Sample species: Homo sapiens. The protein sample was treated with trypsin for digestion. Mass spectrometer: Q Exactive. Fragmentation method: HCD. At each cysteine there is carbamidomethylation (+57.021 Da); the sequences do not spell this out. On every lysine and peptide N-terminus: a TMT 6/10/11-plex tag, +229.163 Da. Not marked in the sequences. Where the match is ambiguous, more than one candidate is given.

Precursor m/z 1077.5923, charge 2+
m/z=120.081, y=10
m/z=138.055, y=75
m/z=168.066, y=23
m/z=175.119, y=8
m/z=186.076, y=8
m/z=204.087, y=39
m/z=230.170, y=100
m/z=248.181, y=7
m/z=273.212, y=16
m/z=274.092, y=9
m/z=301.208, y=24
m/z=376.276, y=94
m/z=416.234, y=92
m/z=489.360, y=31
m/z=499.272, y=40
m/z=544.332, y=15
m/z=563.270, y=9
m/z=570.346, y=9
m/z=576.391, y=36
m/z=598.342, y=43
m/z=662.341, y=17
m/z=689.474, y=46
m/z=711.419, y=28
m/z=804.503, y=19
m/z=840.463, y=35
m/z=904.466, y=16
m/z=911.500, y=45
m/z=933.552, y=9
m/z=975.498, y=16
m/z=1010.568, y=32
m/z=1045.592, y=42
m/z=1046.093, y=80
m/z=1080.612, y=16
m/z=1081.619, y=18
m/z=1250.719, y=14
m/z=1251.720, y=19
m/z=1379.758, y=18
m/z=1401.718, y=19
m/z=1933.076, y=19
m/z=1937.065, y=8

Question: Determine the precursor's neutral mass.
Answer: 2153.170 Da; that is (m/z − 1.00728) times 2.

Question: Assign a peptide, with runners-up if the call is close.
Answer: ADM(+15.99)VIEAVFEDLSLK, 99%

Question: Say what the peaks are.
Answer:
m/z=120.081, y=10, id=Imm-F
m/z=138.055, y=75, id=unknown
m/z=168.066, y=23, id=unknown
m/z=175.119, y=8, id=unknown
m/z=186.076, y=8, id=unknown
m/z=204.087, y=39, id=unknown
m/z=230.170, y=100, id=tag ion
m/z=248.181, y=7, id=unknown
m/z=273.212, y=16, id=a1
m/z=274.092, y=9, id=unknown
m/z=301.208, y=24, id=b1
m/z=376.276, y=94, id=y1
m/z=416.234, y=92, id=b2
m/z=489.360, y=31, id=y2
m/z=499.272, y=40, id=b3-CH4SO
m/z=544.332, y=15, id=unknown
m/z=563.270, y=9, id=b3
m/z=570.346, y=9, id=unknown
m/z=576.391, y=36, id=y3
m/z=598.342, y=43, id=b4-CH4SO
m/z=662.341, y=17, id=b4
m/z=689.474, y=46, id=y4
m/z=711.419, y=28, id=b5-CH4SO
m/z=804.503, y=19, id=y5
m/z=840.463, y=35, id=b6-CH4SO
m/z=904.466, y=16, id=b6
m/z=911.500, y=45, id=b7-CH4SO
m/z=933.552, y=9, id=y6
m/z=975.498, y=16, id=b7
m/z=1010.568, y=32, id=b8-CH4SO
m/z=1045.592, y=42, id=p-CH4SO 2+
m/z=1046.093, y=80, id=p-CH4SO 2+ isotope
m/z=1080.612, y=16, id=y7
m/z=1081.619, y=18, id=y7 isotope
m/z=1250.719, y=14, id=y9
m/z=1251.720, y=19, id=y9 isotope
m/z=1379.758, y=18, id=y10
m/z=1401.718, y=19, id=b11-CH4SO
m/z=1933.076, y=19, id=unknown
m/z=1937.065, y=8, id=unknown

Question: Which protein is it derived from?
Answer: Trifunctional enzyme subunit alpha, mitochondrial (HADHA, P40939), residues 441 to 455.

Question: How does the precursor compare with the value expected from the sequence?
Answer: From the calculated m/z, 1077.5921, an error of +0.2 ppm follows.